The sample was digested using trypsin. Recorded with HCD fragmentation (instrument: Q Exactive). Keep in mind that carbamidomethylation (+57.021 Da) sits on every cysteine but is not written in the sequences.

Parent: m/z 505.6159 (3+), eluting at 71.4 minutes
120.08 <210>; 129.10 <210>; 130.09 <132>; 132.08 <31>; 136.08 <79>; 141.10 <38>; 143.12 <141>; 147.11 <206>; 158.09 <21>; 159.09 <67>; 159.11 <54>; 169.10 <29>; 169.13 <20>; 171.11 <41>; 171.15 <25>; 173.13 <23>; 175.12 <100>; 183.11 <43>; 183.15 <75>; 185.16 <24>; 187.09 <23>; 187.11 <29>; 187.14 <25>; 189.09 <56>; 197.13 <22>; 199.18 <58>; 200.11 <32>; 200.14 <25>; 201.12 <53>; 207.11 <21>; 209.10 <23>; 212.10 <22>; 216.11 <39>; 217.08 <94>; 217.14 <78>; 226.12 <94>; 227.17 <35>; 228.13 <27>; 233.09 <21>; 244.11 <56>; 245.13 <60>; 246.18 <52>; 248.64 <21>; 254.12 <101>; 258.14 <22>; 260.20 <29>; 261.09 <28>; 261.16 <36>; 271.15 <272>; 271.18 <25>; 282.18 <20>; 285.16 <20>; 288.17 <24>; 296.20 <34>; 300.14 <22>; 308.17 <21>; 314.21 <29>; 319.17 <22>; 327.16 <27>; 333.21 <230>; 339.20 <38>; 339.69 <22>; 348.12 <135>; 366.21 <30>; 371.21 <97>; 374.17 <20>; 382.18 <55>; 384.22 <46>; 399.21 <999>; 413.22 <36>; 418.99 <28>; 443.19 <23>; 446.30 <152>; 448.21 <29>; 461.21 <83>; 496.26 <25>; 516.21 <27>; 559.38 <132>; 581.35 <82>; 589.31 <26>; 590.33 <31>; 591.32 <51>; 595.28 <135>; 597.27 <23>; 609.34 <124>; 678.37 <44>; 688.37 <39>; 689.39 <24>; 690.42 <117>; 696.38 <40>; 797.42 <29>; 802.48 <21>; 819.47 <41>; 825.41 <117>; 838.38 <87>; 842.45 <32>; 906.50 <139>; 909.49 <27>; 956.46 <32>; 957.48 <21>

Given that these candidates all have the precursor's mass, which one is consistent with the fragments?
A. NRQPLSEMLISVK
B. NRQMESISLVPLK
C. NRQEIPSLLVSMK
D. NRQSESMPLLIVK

Candidate A, NRQPLSEMLISVK. Matched b and y ions stand at 17 for A, 5 for B, 7 for C and 5 for D.

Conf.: 0.99
Ions assigned: 129.10 [y1-H2O]; 130.09 [y1-NH3]; 147.11 [y1]; 159.11 [int(SV-CO)]; 169.10 [int(SV-H2O)]; 173.13 [int(LS-CO)]; 183.11 [int(LS-H2O)]; 187.11 [int(SV)]; 189.09 [int(SE-CO)]; 199.18 [int(LI-CO)]; 200.11 [b3++]; 201.12 [int(LS)]; 217.08 [int(SE)]; 217.14 [int(ML-CO)]; 226.12 [int(QP)]; 227.17 [int(LI)]; 233.09 [int(EM-CO)]; 245.13 [int(ML)]; 246.18 [y2]; 248.64 [b4++]; 254.12 [b2-NH3]; 261.09 [int(EM)]; 271.15 [b2]; 296.20 [int(LIS-H2O)]; 314.21 [int(LIS)]; 333.21 [y3]; 339.20 [int(QPL)]; 339.69 [b6-H2O++]; 348.12 [int(SEM)]; 371.21 [a3]; 374.17 [int(EML)]; 382.18 [b3-NH3]; 399.21 [b3]; 446.30 [y4]; 461.21 [int(LSEM)]; 496.26 [b4]; 559.38 [y5]; 581.35 [a5]; 609.34 [b5]; 678.37 [b6-H2O]; 690.42 [y6]; 696.38 [b6]; 819.47 [y7]; 825.41 [b7]; 906.50 [y8]; 956.46 [b8]